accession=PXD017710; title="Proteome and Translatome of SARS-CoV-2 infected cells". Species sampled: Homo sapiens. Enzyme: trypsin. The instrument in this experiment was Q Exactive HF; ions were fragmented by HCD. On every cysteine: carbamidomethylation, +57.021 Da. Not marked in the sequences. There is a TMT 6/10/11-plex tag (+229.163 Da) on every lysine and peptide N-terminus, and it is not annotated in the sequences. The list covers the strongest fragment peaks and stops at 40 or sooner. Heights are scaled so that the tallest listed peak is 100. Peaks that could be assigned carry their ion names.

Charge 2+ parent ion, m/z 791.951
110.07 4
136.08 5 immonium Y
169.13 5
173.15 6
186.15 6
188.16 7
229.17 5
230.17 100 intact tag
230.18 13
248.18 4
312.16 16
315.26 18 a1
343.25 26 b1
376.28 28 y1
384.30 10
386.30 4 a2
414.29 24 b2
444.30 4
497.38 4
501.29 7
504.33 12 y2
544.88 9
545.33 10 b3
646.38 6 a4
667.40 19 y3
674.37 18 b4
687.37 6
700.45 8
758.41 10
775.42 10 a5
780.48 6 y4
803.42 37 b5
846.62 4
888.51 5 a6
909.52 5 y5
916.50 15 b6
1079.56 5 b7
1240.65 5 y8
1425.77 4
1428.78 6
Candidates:
1. LAMEEIYQK - 0.99
Molecular formula: C66[13C]8H121N13[15N]2O20S
Monoisotopic mass: 1581.8842 Da
Backbone bonds with an ion: 8 of 8
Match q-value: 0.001
Species: Homo sapiens
Observed mass: 1581.887 Da